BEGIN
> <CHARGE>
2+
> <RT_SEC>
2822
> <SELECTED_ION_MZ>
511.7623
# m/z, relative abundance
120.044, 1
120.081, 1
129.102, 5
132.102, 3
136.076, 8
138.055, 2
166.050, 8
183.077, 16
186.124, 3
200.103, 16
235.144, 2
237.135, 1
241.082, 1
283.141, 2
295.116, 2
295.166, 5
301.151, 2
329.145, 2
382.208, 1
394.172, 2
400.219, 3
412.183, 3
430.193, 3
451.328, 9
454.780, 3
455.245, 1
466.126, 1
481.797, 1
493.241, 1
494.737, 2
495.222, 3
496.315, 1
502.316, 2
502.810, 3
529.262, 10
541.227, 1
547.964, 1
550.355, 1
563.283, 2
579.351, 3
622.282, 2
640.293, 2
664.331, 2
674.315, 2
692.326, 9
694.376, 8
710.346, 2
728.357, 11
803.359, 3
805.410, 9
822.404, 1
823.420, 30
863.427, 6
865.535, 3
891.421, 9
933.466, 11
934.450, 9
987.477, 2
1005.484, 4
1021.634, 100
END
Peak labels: 132.102 = y1, 136.076 = immonium Y, 183.077 = b2-17, 200.103 = b2, 295.166 = y2, 301.151 = a3, 329.145 = b3, 400.219 = int. DGKV, 430.193 = int. EDGK, 579.351 = y5, 694.376 = y6, 710.346 = b7-18, 728.357 = b7, 805.410 = y7-18, 823.420 = y7, 863.427 = a8, 891.421 = b8, 933.466 = y8-18, 934.450 = y8-17
Assignment: AQEDGKVYI (0.99)
Mods: none | Formula: C45H71N11O16 | Calculated mass: 1021.5080 Da | Intensity explained: 43% | Order taken from the database: A1-Q2, G5-V7

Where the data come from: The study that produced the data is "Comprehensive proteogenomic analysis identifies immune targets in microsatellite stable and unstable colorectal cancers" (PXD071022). Source species: Homo sapiens. The samples were not digested with a protease. Note that the instrument was Orbitrap Ascend.